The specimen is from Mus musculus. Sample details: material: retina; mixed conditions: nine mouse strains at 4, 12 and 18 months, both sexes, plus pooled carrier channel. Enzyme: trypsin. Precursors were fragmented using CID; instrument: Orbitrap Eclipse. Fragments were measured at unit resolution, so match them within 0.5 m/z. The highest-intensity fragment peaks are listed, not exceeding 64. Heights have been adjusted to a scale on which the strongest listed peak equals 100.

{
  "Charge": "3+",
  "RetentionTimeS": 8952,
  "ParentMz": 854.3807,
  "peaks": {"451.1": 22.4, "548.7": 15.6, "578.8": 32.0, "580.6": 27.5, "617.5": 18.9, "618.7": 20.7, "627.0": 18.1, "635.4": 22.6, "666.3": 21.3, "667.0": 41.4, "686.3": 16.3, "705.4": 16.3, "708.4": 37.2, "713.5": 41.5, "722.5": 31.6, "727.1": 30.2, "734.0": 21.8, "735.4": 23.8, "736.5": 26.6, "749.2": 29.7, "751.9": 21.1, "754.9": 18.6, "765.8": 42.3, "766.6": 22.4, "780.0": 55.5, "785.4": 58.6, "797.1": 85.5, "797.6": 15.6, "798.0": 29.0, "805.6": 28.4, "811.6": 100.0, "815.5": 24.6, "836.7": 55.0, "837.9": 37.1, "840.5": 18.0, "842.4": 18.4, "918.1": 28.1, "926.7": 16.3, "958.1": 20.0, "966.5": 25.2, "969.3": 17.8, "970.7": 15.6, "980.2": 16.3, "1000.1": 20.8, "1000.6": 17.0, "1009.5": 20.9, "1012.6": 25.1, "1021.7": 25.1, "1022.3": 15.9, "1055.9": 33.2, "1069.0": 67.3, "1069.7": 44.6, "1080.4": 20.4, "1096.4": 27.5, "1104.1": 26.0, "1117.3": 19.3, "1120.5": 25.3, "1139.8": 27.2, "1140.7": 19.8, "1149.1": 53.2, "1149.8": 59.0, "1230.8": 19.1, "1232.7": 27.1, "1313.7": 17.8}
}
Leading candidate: [TMTpro]-GFAFDC[Carbamidomethyl]DDVNFTTDNLC[Carbamidomethyl]FV, good
PTMs: a TMTpro tag on the N-terminus, carbamidomethylation on C6 and carbamidomethylation on C17
Molecular formula: C107[13C]7H162N24[15N]2O37S2
Precursor mass error: -0.3 ppm
Bond coverage: 8 of 18
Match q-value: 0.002
Neutral mass: 2560.120 Da
Cleavage: one end was not made by the enzyme
Residues whose order the peaks leave open: G1-D5, C6-D7, N10-F11, T12-N15, F18-V19
Labelled peaks:
| m/z | ion |
|---|---|
| 666.3 | b9++ |
| 797.1 | b11++ |
| 842.4 | b5 |
| 969.3 | y8 |
| 1012.6 | b15++ |
| 1069.0 | b16++ |
| 1117.3 | b7 |
| 1149.1 | b17++ |
| 1232.7 | b8 |